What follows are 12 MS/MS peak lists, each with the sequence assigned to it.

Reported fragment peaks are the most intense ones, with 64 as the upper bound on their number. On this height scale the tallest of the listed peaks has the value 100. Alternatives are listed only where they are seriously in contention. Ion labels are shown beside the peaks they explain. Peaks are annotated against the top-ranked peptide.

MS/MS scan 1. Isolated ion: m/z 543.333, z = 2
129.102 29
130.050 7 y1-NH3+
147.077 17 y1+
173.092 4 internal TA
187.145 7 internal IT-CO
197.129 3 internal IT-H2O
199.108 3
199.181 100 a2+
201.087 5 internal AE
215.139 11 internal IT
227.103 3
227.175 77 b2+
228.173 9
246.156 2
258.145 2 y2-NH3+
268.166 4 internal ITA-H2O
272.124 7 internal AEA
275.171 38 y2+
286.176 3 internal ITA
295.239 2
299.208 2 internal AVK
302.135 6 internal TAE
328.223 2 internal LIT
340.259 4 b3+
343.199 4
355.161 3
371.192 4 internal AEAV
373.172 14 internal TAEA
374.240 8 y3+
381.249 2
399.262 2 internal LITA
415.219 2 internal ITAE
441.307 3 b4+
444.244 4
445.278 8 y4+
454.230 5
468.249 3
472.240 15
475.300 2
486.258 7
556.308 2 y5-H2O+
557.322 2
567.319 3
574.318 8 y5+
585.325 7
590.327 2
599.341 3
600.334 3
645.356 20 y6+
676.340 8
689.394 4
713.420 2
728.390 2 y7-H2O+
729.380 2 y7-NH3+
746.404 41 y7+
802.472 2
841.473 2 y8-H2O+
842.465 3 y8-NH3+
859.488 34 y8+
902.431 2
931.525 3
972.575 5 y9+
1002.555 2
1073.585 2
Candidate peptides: {"LLITAEAVKQ": 0.99}
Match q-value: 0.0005 | Observed mass: 1084.651 Da

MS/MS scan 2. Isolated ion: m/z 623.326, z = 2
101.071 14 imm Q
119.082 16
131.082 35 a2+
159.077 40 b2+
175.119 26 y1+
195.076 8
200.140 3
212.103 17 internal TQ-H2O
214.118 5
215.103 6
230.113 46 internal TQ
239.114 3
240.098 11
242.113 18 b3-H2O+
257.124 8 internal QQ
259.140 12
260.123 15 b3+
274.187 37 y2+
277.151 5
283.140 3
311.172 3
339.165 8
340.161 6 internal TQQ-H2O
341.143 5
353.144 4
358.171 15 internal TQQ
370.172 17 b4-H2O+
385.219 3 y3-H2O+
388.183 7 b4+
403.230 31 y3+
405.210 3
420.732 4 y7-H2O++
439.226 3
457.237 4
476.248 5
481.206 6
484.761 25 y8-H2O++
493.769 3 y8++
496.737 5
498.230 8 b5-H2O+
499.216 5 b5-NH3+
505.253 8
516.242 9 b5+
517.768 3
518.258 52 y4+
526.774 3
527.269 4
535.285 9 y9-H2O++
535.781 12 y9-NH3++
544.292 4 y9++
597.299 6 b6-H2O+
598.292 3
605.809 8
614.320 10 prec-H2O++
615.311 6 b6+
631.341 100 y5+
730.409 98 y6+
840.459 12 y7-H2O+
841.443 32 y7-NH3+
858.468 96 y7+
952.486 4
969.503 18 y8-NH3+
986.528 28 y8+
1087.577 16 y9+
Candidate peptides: {"SATQQVLDEVR": 0.99}
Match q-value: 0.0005 | Observed mass: 1244.637 Da

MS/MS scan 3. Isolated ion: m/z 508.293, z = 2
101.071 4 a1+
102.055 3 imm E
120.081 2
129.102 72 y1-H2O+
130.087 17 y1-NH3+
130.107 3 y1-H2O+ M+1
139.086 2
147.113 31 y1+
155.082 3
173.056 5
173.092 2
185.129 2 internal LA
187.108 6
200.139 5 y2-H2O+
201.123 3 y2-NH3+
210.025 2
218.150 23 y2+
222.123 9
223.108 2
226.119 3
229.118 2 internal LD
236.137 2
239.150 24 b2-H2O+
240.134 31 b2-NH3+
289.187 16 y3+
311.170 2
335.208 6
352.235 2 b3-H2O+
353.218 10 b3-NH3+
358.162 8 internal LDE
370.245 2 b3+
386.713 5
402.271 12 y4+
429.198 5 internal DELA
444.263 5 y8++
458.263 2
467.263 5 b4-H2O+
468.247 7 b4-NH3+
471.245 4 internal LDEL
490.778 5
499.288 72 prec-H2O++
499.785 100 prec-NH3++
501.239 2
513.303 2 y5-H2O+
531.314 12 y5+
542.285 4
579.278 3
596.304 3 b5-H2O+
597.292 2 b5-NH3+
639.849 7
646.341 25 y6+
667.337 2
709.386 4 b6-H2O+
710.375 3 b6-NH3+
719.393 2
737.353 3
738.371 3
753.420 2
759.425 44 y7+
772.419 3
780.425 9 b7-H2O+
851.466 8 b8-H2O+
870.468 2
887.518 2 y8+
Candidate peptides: {"QKLDELAAK": 0.99}
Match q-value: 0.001 | Observed mass: 1014.571 Da

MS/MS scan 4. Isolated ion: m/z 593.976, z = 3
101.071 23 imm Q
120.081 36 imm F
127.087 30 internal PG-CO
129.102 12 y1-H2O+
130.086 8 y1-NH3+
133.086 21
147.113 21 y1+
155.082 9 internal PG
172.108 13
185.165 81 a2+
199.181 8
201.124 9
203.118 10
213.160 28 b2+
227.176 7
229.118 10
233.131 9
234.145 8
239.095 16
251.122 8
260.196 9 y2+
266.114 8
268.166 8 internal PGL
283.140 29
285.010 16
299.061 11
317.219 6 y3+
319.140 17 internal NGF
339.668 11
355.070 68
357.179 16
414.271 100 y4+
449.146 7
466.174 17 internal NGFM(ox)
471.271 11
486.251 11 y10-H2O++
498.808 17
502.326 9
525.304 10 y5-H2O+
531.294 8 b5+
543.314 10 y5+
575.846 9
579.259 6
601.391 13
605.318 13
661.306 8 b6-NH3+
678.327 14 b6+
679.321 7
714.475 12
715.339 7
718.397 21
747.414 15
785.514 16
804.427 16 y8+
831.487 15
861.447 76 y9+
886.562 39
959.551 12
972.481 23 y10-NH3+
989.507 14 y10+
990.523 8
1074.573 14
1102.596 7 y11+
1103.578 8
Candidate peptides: {"VINGFM(ox)IQGGGFEPGLK": 0.99}
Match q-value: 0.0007 | Observed mass: 1778.906 Da

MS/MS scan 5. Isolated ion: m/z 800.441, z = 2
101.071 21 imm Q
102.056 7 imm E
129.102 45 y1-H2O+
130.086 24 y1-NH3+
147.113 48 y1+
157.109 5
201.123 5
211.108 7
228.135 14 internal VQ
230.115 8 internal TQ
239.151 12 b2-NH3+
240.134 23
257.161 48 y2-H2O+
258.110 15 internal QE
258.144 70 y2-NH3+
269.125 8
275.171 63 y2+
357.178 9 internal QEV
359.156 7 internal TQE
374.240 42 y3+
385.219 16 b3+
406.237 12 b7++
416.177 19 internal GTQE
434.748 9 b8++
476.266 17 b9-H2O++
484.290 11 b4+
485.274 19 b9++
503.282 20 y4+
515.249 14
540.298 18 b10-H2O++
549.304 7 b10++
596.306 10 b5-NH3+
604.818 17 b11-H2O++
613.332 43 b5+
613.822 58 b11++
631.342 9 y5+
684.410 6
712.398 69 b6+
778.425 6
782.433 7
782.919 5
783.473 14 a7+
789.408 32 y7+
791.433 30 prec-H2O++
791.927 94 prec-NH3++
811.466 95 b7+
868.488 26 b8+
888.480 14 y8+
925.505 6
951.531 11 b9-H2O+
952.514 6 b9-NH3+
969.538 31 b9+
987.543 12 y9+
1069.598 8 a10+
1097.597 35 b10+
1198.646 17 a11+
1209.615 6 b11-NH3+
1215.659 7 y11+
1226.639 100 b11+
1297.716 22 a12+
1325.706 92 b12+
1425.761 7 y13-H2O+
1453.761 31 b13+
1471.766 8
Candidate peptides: {"RVEVEVVGTQEVQK": 0.99}
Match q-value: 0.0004 | Observed mass: 1598.867 Da

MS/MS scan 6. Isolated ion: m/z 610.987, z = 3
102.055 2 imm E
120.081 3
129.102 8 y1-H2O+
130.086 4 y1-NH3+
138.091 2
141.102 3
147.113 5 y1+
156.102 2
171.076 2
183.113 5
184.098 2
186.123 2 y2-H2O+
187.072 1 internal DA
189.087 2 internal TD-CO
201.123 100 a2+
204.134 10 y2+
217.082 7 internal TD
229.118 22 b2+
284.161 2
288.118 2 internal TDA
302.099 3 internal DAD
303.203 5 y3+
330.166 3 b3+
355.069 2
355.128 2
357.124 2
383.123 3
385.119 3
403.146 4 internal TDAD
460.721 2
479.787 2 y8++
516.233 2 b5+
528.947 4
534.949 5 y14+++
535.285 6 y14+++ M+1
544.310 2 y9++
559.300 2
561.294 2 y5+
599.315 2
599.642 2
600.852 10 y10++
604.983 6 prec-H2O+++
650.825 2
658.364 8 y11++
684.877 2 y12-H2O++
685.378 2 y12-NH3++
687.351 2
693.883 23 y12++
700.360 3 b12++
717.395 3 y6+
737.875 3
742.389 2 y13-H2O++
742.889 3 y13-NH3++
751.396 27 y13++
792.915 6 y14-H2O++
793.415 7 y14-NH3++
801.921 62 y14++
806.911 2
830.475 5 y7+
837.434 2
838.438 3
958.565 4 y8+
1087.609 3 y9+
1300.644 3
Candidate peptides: {"DLTDADLEKLREEVGK": 0.99}
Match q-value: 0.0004 | Observed mass: 1829.939 Da

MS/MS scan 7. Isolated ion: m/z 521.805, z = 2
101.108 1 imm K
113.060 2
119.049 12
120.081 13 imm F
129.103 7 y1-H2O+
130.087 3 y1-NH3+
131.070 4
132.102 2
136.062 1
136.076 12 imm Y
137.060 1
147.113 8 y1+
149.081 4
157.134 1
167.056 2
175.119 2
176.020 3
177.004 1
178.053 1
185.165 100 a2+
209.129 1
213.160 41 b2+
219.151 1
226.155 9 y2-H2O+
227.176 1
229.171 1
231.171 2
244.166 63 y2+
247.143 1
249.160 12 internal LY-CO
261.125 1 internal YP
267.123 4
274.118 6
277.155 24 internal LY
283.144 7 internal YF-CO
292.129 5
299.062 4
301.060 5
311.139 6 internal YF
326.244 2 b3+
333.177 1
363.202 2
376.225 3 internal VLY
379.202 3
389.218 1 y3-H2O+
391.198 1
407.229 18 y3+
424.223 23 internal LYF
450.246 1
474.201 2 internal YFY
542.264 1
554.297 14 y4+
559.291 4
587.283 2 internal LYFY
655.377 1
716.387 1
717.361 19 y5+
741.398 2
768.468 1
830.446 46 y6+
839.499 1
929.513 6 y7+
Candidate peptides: {"LVLYFYPK": 0.99}
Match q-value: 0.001 | Observed mass: 1041.595 Da

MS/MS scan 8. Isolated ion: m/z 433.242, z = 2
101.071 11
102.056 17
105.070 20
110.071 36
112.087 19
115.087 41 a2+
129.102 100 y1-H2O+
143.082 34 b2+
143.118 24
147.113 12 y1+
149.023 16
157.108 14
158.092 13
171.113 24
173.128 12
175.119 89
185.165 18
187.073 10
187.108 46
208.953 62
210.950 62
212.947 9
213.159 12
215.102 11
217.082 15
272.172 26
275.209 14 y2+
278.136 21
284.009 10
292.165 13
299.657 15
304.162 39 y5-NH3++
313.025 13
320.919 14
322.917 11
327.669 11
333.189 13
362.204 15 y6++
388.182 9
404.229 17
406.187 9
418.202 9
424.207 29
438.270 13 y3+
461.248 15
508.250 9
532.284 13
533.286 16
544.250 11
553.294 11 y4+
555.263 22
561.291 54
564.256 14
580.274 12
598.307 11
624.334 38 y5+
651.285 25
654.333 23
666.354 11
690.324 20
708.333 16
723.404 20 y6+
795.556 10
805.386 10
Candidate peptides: {"AAVADYKK": 0.99}
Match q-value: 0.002 | Observed mass: 864.469 Da

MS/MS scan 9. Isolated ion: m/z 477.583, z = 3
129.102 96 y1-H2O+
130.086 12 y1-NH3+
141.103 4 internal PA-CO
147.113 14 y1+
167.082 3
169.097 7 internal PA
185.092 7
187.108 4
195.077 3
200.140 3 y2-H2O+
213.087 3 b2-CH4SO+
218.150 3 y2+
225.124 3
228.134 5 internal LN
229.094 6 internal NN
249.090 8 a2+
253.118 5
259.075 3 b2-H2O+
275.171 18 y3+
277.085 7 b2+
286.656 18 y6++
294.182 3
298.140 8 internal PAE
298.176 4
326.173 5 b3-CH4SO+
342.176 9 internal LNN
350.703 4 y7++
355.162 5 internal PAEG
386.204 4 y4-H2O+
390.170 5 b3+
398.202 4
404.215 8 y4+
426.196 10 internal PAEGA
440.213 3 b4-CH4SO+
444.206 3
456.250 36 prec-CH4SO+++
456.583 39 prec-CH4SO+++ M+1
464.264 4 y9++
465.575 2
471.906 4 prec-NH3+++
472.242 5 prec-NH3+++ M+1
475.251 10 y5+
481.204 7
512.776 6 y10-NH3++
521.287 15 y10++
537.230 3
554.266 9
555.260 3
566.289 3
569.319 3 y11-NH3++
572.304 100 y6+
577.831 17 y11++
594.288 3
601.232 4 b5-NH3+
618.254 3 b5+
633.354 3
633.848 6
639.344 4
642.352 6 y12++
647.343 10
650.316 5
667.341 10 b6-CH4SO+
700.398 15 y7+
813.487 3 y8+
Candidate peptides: {"M(ox)ELNNLKPAEGAK": 0.99}
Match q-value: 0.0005 | Observed mass: 1429.727 Da

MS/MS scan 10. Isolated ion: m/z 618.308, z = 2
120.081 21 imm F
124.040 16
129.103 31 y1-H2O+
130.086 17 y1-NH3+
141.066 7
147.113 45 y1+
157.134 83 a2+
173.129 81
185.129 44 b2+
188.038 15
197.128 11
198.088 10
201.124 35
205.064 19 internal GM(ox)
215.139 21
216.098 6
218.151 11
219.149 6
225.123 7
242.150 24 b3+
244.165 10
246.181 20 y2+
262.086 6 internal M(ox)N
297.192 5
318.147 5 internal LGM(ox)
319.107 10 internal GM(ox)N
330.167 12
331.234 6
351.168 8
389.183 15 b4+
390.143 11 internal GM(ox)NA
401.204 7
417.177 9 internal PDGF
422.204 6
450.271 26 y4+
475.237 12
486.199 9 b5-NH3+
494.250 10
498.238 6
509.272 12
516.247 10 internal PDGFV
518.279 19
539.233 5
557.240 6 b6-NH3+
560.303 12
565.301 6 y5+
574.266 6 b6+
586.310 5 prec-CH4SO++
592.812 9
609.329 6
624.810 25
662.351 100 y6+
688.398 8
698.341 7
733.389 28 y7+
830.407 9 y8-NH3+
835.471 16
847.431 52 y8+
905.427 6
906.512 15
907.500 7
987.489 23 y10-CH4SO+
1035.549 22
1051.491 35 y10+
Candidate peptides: {"ALGM(ox)NAPDGFVK": 0.99}
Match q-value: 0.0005 | Observed mass: 1234.601 Da

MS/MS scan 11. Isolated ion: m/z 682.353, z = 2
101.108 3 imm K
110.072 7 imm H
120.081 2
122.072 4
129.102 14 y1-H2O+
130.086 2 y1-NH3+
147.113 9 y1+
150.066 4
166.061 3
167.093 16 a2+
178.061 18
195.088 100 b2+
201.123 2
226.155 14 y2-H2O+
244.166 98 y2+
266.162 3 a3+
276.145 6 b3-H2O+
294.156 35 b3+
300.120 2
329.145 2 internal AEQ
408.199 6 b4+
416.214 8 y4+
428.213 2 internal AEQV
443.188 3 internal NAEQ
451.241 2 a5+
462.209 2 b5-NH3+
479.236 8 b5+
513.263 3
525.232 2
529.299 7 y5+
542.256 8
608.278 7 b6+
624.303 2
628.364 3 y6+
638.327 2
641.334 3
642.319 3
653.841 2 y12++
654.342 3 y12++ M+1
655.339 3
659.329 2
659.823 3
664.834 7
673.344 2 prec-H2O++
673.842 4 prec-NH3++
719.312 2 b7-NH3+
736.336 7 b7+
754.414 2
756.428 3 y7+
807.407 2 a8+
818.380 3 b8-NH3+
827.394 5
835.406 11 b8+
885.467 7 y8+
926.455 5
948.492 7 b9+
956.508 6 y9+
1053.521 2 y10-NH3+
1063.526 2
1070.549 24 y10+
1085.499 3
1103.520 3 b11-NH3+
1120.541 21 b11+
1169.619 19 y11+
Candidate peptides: {"GHVNAEQVLGDPK": 0.99}
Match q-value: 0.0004 | Observed mass: 1362.691 Da

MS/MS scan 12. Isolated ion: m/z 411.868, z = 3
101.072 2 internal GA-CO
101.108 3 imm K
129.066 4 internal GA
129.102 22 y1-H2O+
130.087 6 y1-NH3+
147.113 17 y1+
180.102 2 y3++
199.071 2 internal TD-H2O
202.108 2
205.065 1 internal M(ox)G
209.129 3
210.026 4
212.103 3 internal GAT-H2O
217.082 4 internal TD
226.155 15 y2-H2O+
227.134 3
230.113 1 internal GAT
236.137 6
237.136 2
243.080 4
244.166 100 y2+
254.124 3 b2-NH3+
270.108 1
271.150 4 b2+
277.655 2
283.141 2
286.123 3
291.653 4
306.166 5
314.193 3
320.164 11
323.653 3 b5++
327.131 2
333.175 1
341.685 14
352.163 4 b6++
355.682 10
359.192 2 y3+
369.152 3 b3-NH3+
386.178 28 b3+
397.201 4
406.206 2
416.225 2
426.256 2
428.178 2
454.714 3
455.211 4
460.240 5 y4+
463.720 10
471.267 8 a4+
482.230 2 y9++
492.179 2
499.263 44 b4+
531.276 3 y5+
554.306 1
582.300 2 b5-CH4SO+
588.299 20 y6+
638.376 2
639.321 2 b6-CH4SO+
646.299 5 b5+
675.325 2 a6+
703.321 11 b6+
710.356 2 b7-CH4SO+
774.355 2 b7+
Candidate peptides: {"NRDLM(ox)GATDPK": 0.99}
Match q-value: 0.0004 | Observed mass: 1232.582 Da

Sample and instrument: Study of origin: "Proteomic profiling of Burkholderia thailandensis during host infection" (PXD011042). Species listed for the study: Homo sapiens and Burkholderia thailandensis. The digesting enzyme was trypsin. The instrument was Q Exactive.